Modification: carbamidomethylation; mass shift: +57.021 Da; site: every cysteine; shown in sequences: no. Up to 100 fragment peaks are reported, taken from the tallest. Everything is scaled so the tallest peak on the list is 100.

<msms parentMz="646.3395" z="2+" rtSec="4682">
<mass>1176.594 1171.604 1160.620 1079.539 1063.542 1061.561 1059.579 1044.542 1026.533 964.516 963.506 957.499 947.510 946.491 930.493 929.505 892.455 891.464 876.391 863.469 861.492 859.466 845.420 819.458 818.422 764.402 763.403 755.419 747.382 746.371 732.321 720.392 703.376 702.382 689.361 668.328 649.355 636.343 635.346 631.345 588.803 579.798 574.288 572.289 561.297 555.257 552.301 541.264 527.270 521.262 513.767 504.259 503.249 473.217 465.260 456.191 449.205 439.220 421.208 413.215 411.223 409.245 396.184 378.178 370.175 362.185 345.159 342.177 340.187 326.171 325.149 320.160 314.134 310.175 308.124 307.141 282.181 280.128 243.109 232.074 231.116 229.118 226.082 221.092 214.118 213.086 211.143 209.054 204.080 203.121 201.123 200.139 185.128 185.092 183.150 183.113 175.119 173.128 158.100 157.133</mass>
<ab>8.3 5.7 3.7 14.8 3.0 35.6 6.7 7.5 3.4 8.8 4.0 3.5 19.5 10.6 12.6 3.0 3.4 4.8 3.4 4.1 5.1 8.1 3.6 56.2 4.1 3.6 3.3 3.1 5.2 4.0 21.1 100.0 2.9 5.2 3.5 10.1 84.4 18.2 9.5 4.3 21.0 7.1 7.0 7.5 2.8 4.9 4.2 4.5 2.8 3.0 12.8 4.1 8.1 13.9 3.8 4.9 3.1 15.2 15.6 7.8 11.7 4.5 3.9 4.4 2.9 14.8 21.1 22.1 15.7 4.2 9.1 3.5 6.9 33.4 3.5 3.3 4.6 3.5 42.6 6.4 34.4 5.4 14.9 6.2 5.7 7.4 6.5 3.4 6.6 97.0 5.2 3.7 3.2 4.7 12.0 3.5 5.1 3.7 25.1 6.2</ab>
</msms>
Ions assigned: 720.392 [y6], 203.121 [a2], 649.355 [y5], 819.458 [y7], 243.109 [int. NQ], 1061.561 [y9], 231.116 [b2], 310.175 [y2], 342.177 [int. VNQ], 345.159 [b3], 947.510 [y8], 340.187 [int. PIE], 421.208 [y3-H2O], 439.220 [y3], 473.217 [b4], 930.493 [y8-NH3], 183.150 [int. PI-CO], 411.223 [int. APIE], 503.249 [int. PIEY], 413.215 [int. NQVA], 572.289 [b5], 1044.542 [y9-NH3], 211.143 [int. PI], 214.118 [int. VN], 702.382 [y6-H2O], 456.191 [b4-NH3], 555.257 [b5-NH3], 282.181 [int. API], 631.345 [y5-H2O], 552.301 [y4], 465.260 [y8-H2O++], 1160.620 [y10], 929.505 [y8-H2O]
Putative peptide: MVNQVAPIEYK, high, 99%
Chemical formula: C58H94N14O17S; Mass error: +0.2 ppm; Protein match: OsmC family peroxiredoxin (aq_1515, O67481); Taxon: Aquifex aeolicus; Order not shown by the fragments: Y10-K11

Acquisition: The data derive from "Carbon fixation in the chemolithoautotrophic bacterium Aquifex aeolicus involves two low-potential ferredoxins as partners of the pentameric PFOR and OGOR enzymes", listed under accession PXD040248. Sampled organism(s): Aquifex aeolicus. The proteins underwent trypsin digestion. The spectra come from Q Exactive, and fragmentation was by HCD.